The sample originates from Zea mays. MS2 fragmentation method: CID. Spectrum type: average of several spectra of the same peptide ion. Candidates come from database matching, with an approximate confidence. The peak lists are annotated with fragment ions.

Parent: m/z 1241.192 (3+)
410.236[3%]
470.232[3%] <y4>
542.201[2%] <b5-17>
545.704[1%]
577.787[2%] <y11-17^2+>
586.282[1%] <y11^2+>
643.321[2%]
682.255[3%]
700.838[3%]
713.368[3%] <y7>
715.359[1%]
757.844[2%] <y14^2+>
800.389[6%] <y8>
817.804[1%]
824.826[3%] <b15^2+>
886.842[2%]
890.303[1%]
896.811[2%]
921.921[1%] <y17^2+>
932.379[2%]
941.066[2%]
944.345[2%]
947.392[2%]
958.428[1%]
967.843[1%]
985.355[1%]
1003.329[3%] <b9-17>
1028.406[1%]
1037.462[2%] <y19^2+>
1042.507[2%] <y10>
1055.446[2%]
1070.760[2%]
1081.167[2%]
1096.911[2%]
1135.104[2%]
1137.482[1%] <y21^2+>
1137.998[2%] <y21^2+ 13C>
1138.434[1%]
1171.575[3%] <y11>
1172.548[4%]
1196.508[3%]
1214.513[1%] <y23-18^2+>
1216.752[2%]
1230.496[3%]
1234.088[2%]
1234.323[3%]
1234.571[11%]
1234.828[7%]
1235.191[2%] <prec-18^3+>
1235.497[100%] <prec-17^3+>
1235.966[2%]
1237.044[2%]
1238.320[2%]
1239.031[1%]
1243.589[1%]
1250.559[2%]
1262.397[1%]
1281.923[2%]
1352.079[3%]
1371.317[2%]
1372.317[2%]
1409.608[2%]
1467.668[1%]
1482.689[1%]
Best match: QAEETC[Carbamidomethyl]ADDQKGDAEC[Carbamidomethyl]AAAWDEVEELSATASHAR (confidence 0.90)
PTMs: carbamidomethylation on C6 and carbamidomethylation on C16 | Elemental formula: C149H229N45O63S2 | Monoisotopic mass: 3720.5540 Da | Cleavages seen: 9 of 33